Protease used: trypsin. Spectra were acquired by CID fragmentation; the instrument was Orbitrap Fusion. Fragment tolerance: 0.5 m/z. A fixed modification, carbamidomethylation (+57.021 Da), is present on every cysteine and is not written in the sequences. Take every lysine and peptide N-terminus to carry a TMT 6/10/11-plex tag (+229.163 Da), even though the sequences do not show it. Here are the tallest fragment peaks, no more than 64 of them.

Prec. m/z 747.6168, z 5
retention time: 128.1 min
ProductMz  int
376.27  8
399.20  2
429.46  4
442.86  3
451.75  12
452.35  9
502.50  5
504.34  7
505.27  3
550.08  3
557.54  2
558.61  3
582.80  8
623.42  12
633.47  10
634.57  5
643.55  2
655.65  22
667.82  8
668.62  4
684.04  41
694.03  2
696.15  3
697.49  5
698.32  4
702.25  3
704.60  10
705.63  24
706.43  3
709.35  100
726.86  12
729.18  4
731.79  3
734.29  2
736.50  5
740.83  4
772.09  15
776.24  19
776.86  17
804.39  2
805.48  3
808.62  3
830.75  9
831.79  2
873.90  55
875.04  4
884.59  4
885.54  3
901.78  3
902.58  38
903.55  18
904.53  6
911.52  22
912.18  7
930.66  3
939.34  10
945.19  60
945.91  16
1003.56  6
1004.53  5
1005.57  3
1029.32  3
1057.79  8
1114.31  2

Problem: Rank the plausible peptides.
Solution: KKPEDSPSDDDVLIVYELTPTAEQK, very high, 99%

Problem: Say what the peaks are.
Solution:
376.27  y1
504.34  y2
633.47  y3
704.60  y4
805.48  y5
902.58  y6
451.75  y6(2+)
1003.56  y7
623.42  y9(2+)
667.82  b12(3+)
1057.79  b13(2+)
776.24  b15(3+)
830.75  b16(3+)
873.90  b17(3+)
911.52  b18(3+)
945.19  b19(3+)
884.59  y6-18
505.27  y2+i
634.57  y3+i
903.55  y6+i
1004.53  y7+i

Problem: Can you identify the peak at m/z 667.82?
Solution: At m/z 667.82 the ion is b12(3+), which denotes the first 12 residues (KKPEDSPSDDDV), charge 3+.